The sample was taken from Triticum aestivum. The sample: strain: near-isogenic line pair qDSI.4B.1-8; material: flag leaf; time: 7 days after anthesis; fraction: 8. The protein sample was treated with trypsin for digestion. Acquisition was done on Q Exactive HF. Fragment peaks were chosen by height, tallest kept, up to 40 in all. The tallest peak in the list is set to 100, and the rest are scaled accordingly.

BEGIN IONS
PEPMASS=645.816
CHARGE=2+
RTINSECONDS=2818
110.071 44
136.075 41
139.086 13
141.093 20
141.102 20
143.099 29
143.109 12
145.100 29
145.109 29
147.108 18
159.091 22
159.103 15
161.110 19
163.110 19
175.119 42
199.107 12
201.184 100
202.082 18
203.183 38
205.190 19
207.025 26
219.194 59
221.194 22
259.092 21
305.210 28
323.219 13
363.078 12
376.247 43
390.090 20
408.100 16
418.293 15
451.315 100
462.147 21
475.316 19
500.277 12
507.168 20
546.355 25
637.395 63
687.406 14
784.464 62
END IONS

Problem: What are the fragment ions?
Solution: 451.315 y1, 637.395 y2, 784.464 y3, 305.210 intact tag, 207.025 b2, 159.091 imm(W), 507.168 b5, 390.090 b4-H2O, 408.100 b4

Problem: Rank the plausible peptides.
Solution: C[+45.9877]GSNVFWK[+304.2054]
Conf.: secure